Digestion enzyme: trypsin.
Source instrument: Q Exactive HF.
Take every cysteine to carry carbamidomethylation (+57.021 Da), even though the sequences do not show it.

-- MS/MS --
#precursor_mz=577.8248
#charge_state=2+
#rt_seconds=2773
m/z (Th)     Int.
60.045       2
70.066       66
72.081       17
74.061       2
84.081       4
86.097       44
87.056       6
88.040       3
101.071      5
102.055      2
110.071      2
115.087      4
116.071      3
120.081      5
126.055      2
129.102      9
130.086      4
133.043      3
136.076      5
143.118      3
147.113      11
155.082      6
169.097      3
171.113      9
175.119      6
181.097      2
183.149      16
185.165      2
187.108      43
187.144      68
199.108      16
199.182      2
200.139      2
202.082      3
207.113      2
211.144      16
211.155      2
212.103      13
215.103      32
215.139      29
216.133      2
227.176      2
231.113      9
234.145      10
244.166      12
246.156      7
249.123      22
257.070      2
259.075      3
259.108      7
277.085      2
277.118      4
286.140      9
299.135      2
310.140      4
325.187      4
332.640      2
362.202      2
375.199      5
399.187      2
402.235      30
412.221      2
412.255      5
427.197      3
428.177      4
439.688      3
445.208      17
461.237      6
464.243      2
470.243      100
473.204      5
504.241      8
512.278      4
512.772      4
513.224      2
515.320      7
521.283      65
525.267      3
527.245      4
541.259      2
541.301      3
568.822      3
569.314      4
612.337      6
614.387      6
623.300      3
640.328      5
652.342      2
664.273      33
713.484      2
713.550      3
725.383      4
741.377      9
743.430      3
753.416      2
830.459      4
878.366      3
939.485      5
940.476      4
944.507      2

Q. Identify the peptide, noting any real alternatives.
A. IPNSEVLPASK (prob. 0.99)

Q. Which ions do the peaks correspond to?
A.
147.113,y1
234.145,y2
402.235,y4
515.320,y5
614.387,y6
743.430,y7
830.459,y8
944.507,y9
521.283,y10 2+
211.144,b2
325.187,b3
412.221,b4
541.259,b5
640.328,b6
753.416,b7
129.102,y1-H2O
130.086,y1-NH3
216.133,y2-H2O
464.243,y9-NH3 2+
512.278,y10-H2O 2+
512.772,y10-NH3 2+
623.300,b6-NH3
183.149,a2
612.337,a6
568.822,parent-H2O 2+
569.314,parent-NH3 2+
299.135,internal-PNS
428.177,internal-PNSE
527.245,internal-PNSEV
60.045,S immonium
70.066,P immonium
72.081,V immonium
84.081,K-NH3 immonium
86.097,L/I immonium
87.056,N immonium
102.055,E immonium

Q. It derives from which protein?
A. Enoyl reductase (CNAG_04652, J9W0J1), residues 291 to 301.